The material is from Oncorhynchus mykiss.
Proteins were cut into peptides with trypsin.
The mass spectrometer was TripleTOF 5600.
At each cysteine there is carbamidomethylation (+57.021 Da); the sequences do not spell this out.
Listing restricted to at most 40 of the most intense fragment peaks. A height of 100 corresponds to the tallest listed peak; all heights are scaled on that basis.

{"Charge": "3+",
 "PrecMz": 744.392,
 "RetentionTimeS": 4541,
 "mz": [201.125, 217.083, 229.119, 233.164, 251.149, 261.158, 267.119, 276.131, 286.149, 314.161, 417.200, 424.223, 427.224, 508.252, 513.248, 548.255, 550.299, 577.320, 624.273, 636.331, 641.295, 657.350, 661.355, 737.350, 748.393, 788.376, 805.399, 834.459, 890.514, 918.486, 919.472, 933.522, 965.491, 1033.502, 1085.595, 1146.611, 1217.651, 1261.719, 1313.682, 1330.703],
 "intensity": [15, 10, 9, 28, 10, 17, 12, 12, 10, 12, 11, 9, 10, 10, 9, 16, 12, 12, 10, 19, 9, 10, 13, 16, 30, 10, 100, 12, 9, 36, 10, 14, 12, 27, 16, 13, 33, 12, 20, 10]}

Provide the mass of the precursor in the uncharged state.
Multiplying (m/z − 1.00728) by 3 gives a neutral mass of 2230.154 Da.

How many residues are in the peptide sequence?
19 residues.

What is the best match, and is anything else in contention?
LFQFVEHLALDLGSLNMQR
Est. probability: 0.99

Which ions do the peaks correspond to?
548.255 -> y4; 661.355 -> y5; 805.399 -> y7; 918.486 -> y8; 1033.502 -> y9; 1146.611 -> y10; 1217.651 -> y11; 1330.703 -> y12; 261.158 -> b2; 1085.595 -> b9; 1313.682 -> b11; 657.350 -> b11(2+); 286.149 -> y2-17; 788.376 -> y7-17; 508.252 -> y9-18(2+); 233.164 -> a2; 201.125 -> internal SL; 229.119 -> internal VE; 251.149 -> internal HL; 513.248 -> internal FVEH

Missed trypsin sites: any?
Zero.

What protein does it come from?
Myeloid-specific peroxidase (LOC110509901, A0A8C7V2M0), residues 608 to 626; number of other genes with the same peptide: 1.

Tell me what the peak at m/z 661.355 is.
m/z 661.355 = y5; the last 5 residues (LNMQR), charge 1+.

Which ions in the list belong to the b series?
b2, b9 and b11.